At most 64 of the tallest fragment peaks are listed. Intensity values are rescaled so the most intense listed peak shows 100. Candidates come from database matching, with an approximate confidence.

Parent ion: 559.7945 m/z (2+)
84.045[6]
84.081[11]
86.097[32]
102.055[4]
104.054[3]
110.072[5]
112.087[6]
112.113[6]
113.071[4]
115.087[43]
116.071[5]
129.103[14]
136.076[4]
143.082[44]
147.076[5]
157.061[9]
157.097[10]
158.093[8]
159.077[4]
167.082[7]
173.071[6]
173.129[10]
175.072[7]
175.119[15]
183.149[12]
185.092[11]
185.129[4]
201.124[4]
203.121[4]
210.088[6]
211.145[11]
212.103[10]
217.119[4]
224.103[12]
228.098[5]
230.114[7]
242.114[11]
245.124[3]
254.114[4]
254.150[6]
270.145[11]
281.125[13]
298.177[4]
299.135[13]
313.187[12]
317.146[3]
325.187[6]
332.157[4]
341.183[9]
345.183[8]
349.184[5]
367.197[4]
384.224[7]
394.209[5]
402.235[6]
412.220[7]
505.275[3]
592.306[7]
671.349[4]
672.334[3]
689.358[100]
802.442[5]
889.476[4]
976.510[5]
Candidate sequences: unidentified

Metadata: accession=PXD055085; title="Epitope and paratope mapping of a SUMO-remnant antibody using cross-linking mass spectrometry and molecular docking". The material is from Oryctolagus sp. 'Rabbit_OD'. Digestion of the proteins employed trypsin. Acquired with HCD fragmentation.